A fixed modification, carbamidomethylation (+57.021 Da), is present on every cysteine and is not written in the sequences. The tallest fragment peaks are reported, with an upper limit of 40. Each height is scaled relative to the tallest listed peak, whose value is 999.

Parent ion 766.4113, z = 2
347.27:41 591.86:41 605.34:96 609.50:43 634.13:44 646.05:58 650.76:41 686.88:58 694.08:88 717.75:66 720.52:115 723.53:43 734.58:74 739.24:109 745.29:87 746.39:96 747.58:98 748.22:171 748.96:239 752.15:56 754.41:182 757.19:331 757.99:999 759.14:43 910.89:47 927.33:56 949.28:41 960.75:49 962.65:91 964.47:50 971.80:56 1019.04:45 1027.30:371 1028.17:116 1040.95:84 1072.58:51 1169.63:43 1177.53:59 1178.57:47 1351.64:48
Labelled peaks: 347.27 (y3), 609.50 (y5), 746.39 (y6), 962.65 (y8), 1177.53 (y10), 646.05 (y11++), 1072.58 (y9-H2O), 757.19 (p-H2O++), 1178.57 (y10 iso1)
Interpretation: QILSQDTHYVSIK
Probability correct: 0.99
Close rivals: none in contention
Theoretical neutral mass: 1530.8042 Da | Error: +2.5 ppm | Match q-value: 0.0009 | From protein: 3,4-dihydroxy-2-butanone kinase (KP509_04G100300, A0A8T2UVN3) | Position in protein: 246-258 | Neutral mass: 1530.808 Da

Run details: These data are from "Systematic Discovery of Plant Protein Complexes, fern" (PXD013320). This one is from Ceratopteris richardii. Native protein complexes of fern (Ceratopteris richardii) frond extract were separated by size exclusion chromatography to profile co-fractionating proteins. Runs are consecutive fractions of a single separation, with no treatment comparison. Sample details: run type: fraction series; material: frond extract; extract: native extract, size exclusion chromatography. Proteins were digested with trypsin. The measurements were made on Orbitrap Fusion. Fragment m/z values are accurate only to about 0.5.